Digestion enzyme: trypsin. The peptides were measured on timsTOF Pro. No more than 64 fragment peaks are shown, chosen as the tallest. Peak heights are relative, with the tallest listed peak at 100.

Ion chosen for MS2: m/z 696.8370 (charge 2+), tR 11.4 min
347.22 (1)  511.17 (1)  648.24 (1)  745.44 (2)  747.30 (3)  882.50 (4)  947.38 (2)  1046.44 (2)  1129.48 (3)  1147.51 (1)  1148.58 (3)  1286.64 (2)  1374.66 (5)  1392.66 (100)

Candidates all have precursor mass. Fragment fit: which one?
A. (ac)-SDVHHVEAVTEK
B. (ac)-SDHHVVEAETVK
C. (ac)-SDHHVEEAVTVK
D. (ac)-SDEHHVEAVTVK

D = (ac)-SDEHHVEAVTVK.

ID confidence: 0.99
Fragment matches: 347.22 is y3, 511.17 is b4, 648.24 is b5, 745.44 is y7, 747.30 is b6, 882.50 is y8, 947.38 is b8, 1046.44 is b9, 1129.48 is b10-18, 1147.51 is b10, 1148.58 is y10, 1392.66 is precursor